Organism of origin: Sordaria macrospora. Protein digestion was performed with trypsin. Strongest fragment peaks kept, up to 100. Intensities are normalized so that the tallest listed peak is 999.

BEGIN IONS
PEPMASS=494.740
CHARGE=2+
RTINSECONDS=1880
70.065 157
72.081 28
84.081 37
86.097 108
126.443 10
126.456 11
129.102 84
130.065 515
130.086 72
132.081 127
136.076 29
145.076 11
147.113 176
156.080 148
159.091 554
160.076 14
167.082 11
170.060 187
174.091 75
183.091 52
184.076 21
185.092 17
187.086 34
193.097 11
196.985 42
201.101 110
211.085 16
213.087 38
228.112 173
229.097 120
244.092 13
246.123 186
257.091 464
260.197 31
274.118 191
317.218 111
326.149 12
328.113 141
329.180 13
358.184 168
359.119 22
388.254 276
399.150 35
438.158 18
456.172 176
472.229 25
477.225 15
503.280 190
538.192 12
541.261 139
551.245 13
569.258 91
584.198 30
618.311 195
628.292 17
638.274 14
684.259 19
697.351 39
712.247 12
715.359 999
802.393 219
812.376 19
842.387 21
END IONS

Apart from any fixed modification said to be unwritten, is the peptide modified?
Negative.

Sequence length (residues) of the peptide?
It has 9 residues.

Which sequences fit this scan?
WSPDDAGIK (prob. 99%)

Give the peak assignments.
70.065 [Imm-P] | 84.081 [Imm-K-NH3] | 86.097 [Imm-L/I] | 129.102 [y1-H2O] | 130.086 [y1-NH3] | 147.113 [y1] | 159.091 [Imm-W] | 167.082 [internal SP-H2O] | 185.092 [internal SP] | 213.087 [internal PD] | 244.092 [internal DAG] | 246.123 [a2] | 260.197 [y2] | 274.118 [b2] | 317.218 [y3] | 328.113 [internal PDD] | 358.184 [y7²⁺] | 359.119 [internal DDAG] | 388.254 [y4] | 399.150 [internal PDDA] | 456.172 [internal PDDAG] | 503.280 [y5] | 569.258 [internal PDDAGI] | 618.311 [y6] | 697.351 [y7-H2O] | 715.359 [y7] | 802.393 [y8]